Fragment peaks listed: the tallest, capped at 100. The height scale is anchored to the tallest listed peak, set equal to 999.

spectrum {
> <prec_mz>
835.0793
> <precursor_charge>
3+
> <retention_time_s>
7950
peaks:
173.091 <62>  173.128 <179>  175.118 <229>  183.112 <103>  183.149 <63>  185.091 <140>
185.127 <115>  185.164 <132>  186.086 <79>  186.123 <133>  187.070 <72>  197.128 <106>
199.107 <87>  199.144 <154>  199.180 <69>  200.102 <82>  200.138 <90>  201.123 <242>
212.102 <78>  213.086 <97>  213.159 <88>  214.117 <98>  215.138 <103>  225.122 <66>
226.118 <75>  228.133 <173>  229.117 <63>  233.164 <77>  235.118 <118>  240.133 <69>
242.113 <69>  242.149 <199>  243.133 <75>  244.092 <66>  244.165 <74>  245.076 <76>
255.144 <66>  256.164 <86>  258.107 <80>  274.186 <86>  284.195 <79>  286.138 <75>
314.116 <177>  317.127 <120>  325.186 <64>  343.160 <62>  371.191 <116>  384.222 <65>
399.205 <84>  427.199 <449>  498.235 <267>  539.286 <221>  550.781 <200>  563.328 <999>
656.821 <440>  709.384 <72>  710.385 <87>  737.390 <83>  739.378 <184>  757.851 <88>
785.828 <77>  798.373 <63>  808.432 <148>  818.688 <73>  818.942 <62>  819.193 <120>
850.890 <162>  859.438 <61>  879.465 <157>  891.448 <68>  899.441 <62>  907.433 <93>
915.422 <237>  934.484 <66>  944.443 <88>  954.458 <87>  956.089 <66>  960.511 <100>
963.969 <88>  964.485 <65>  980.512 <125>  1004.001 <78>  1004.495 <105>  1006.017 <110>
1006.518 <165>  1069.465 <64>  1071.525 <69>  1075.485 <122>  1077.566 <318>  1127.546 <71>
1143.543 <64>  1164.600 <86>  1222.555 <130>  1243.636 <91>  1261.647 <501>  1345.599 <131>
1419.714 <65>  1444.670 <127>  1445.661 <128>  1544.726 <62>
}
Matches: {"C(+39.99)AVLAAQTTGQGTPSPTAANTFISR": "70%"}
What each peak is: y1 at 175.118 | int. LAA at 256.164 | int. AVL at 284.195 | int. TPS at 286.138 | b3 at 314.116 | int. GTPS at 343.160 | int. LAAQ at 384.222 | a4 at 399.205 | b4 at 427.199 | b5 at 498.235 | y10^2 at 539.286 | y6 at 737.390 | b8 at 798.373 | y7 at 808.432 | y8 at 879.465 | y9 at 980.512 | y10 at 1077.566 | y11 at 1164.600 | y12-H2O at 1243.636 | y12 at 1261.647 | y14 at 1419.714

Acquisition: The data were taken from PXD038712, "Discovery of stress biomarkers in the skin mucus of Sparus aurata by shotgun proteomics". Origin (species): Sparus aurata. Experimental condition: material: skin mucus; treatment: hypoxia. Digestion enzyme: trypsin. The instrument in this experiment was Q Exactive.